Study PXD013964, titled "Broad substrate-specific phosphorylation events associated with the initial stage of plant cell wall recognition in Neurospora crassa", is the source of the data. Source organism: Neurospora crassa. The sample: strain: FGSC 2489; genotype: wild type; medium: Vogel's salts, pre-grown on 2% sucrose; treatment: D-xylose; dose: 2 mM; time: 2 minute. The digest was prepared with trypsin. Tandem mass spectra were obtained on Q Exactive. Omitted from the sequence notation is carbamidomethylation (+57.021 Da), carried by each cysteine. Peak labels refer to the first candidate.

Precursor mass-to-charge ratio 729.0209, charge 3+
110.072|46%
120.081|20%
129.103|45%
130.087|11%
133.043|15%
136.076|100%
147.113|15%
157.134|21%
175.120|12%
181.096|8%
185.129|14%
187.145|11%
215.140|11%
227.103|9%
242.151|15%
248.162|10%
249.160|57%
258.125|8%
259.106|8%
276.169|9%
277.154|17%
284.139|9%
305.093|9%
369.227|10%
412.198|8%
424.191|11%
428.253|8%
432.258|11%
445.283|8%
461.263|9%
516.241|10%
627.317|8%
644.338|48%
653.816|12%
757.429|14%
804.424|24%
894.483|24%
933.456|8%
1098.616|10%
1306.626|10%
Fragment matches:
175.120 → y1 +R
276.169 → y2 +T
804.424 → y7
933.456 → y8 +E
1306.626 → y11 +PEF
653.816 → y11^2
277.154 → b2 +YL
424.191 → b3 +M(ox)
249.160 → a2
120.081 → immonium F
136.076 → immonium Y
Assignment: YLM(ox)LQVDPEFEPSKSETR (prob. 90%)
Elemental formula: C96H149N23O33S; Mass error: -0.0 ppm; Share of listed intensity explained: 39%; Species: Neurospora crassa